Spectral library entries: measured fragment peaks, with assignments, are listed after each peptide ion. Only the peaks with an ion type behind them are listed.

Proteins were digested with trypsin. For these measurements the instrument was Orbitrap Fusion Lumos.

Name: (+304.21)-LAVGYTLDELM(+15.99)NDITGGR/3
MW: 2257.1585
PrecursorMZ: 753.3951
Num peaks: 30
136.075 343 immonium Y
215.138 69 int TL
245.076 126 int DE
289.161 194 y3
330.165 171 int TLD
377.111 74 int M(+15.99)ND
390.208 418 y4
390.302 69 a1
418.298 241 b1
489.335 523 b2
503.292 283 y5
588.403 594 b3
618.319 185 y6
645.425 999 b4
732.361 552 y7
780.494 154 a5
808.488 545 b5
815.399 396 y8-CH4SO
879.395 349 y8
891.526 311 b6-H2O
909.533 330 b6
928.479 295 y9-CH4SO
992.483 139 y9
1057.523 116 y10-CH4SO
1121.519 100 y10
1137.648 110 b8
1172.551 289 y11-CH4SO
1236.545 184 y11
1266.692 143 b9
1386.679 73 y13-CH4SO
Posterior probability: 0.99

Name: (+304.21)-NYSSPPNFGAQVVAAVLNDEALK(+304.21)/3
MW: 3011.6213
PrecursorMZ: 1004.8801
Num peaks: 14
451.319 627 y1
564.402 277 y2
584.281 121 int PPNFGA
635.439 164 y3
669.354 224 b3
738.376 193 b4-H2O
756.385 999 b4
764.482 171 y4
879.515 167 y5
993.553 359 y6
1064.535 130 b7
1106.640 245 y7
1211.597 201 b8
1339.657 190 b10
Posterior probability: 0.99

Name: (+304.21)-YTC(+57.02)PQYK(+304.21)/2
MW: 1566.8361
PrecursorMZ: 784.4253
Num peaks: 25
226.118 51 int PQ
262.085 29 int TC(+57.02)
305.214 179 intact tag
440.282 210 a1
451.320 397 y1
468.278 512 b1
541.331 34 a2
551.311 23 b2-H2O
569.325 245 b2
614.384 299 y2
701.361 228 a3
711.342 65 b3-H2O
725.411 45 y3-NH3
729.356 450 b3
742.438 55 y3
775.418 56 precursor-H2O 2+
826.406 25 b4
839.494 999 y4
926.471 84 a5
954.467 210 b5
982.494 29 y5-NH3
999.525 246 y5
1089.533 90 a6
1100.574 255 y6
1117.530 166 b6
Posterior probability: 0.99

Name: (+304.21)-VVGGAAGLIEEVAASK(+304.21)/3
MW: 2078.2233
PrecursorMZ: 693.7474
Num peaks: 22
243.134 108 int IE
259.092 126 int EE
305.215 43 intact tag
372.176 115 int IEE
404.283 97 b1
451.320 380 y1
503.352 65 b2
538.352 594 y2
591.380 32 y3-H2O
609.389 556 y3
617.393 86 b4
680.426 499 y4
688.432 241 b5
759.468 190 b6
779.494 97 y5
816.490 999 b7
901.575 62 a8
908.538 44 y6
929.573 756 b8
1037.589 57 y7
1042.657 200 b9
1300.745 46 b11
Posterior probability: 0.99

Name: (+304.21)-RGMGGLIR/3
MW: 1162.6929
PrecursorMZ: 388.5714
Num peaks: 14
175.119 418 y1
271.176 107 y2-NH3
288.202 54 y2
305.214 999 intact tag
382.213 48 b5 2+
384.261 28 y3-NH3
401.287 47 y3
438.756 85 b6 2+
458.309 46 y4
501.311 76 b2-NH3
515.330 126 y5
646.372 53 y6
703.393 141 y7
746.391 32 b5-NH3
Posterior probability: 0.99